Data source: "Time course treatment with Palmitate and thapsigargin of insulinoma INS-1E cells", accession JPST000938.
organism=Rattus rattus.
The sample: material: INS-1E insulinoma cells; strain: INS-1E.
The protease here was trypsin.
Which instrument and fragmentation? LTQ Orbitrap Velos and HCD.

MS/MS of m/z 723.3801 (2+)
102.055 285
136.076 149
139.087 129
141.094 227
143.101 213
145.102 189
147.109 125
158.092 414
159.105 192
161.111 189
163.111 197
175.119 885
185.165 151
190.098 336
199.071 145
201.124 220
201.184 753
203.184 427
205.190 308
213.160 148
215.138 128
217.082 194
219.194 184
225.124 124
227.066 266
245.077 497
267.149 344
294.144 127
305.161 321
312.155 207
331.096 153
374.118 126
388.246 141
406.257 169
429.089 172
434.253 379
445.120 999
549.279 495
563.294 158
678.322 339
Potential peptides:
1. (itraq8)-EDELSVFFR (prob. 99%)
Modifications: an iTRAQ 8-plex tag on the N-terminus
Elemental formula: C59[13C]7H100N15[15N]O20
Calculated monoisotopic mass: 1444.7505 Da
Precursor error: -3.4 ppm
Matched intensity: 29%
Bond coverage: 4 of 8
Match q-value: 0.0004
Protein: Ubiquitin carboxyl-terminal hydrolase MINDY-1 (Mindy1, Q5BJQ2)
Precursor neutral mass: 1444.746 Da
Residues whose order the peaks leave open: L4-F8
Assigned peaks:
102.055,Imm-E
158.092,y1-NH3
175.119,y1
305.161,y2-NH3
406.257,a1
434.253,b1
549.279,b2
678.322,b3